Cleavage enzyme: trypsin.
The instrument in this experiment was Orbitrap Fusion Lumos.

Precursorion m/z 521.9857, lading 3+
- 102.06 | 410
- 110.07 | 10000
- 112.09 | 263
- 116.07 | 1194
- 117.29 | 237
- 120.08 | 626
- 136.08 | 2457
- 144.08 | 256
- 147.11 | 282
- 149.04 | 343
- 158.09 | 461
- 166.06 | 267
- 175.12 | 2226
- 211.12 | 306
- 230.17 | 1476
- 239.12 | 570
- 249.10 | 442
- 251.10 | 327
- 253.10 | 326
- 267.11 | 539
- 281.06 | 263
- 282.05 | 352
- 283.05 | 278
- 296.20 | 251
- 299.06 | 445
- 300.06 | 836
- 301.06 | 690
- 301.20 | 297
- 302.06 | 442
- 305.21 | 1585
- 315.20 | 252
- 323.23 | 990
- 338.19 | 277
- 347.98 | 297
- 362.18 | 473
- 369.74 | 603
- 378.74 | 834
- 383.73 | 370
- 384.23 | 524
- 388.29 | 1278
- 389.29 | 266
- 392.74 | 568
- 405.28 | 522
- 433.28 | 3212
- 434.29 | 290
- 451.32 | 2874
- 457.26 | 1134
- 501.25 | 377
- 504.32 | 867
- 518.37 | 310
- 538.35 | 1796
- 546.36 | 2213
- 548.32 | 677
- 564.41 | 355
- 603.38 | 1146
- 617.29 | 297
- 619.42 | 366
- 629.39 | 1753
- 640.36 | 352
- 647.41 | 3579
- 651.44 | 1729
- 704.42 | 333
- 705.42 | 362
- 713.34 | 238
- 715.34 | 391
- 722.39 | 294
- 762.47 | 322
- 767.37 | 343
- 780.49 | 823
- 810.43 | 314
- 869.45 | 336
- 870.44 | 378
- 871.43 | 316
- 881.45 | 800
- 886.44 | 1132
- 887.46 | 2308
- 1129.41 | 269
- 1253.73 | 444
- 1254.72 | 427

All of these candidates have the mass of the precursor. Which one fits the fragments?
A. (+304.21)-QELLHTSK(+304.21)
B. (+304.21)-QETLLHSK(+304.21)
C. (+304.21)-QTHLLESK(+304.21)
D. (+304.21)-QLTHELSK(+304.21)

Best fit: D
Looking at matched b and y ions, we get 3 for A, 3 for B, 5 for C and 9 for D.

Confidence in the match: 99%
Matched peaks: {"imm E": 102.06, "imm H": 110.07, "int. TH-CO": 211.12, "int. TH": 239.12, "int. HE-H2O": 249.10, "int. HE": 267.11, "intact tag": 305.21, "b4-H2O++": 383.73, "b4++": 392.74, "a1": 405.28, "b1": 433.28, "y1": 451.32, "b5++": 457.26, "a2": 518.37, "y2": 538.35, "b2": 546.36, "a3": 619.42, "b3-H2O": 629.39, "b3": 647.41, "y3": 651.44, "y4-H2O": 762.47, "y4": 780.49}